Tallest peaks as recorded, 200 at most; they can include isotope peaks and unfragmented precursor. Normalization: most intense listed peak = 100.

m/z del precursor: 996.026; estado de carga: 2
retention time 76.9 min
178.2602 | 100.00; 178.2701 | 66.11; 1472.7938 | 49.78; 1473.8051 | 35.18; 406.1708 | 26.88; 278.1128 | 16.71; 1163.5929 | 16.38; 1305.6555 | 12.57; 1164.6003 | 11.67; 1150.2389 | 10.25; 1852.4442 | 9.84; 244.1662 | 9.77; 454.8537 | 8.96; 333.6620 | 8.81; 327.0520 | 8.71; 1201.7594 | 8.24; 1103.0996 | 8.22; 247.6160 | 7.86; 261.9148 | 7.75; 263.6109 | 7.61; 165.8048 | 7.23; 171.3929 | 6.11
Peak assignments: y2 244.1662, b2 278.1128, b3 406.1708, y10 1163.5929, y10 isotope 1164.6003, y13 1472.7938, y13 isotope 1473.8051
Rank 1: YNQLPLVIEFTEQTAPK
Match probability: 0.90
Formula: C92H143N21O28
Neutral mass: 1990.037 Da
Residues the ladder does not order: Y1-N2, P5-V7, I8-A15, P16-K17

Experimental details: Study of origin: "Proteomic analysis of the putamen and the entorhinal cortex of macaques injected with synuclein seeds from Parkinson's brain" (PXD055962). Sample details: organism: Papio (baboon). For digestion, trypsin was used. Tandem mass spectra were obtained on Orbitrap Fusion Lumos by means of HCD fragmentation.